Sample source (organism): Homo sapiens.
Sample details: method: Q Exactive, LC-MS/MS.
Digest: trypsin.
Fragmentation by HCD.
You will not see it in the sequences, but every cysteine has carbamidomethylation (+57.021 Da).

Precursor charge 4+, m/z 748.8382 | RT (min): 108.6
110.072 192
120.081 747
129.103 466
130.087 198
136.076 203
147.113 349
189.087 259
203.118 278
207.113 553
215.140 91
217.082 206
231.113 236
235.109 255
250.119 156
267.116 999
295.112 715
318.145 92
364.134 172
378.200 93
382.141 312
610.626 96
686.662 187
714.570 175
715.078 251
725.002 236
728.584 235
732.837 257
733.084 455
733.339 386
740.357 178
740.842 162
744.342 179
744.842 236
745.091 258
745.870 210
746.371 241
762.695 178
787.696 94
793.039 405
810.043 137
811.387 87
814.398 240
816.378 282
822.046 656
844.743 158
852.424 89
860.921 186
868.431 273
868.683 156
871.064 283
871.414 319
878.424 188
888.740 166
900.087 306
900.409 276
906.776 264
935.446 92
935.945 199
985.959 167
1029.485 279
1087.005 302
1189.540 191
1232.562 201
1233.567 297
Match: M[Oxidation]FSFSGFDSTNQHTVQTENRFHGSSK (confidence 0.99)
Error: +1.0 ppm
Intensity explained: 66%
Protein match: DnaJ homolog subfamily B member 9 (DNAJB9, Q9UBS3)
Location: 176-201
Protein's organism: Homo sapiens
Fragment matches:
267.12 → a2
120.08 → imm(F)
295.11 → b2
822.05 → y22+++
207.11 → int FS-CO
129.10 → y1-H2O
733.08 → p-CH4SO++++ 13C
793.04 → y21+++
733.34 → p-CH4SO++++ 13C2
147.11 → y1
382.14 → b3
900.09 → y24+++
1087.01 → y19++
871.06 → y23+++
1029.49 → y18++
189.09 → int ST
732.84 → p-CH4SO++++
235.11 → int FS
746.37 → y13++ 13C
814.40 → y14++
231.11 → b2-CH4SO
725.00 → y19+++
745.87 → y13++
1232.56 → y22++
935.95 → y16++ 13C
130.09 → y1-NH3
110.07 → imm(H)
878.42 → y15++
686.66 → y18+++
744.34 → p-H2O++++
364.13 → b3-H2O
985.96 → y17++
378.20 → y4
318.15 → b3-CH4SO
935.45 → y16++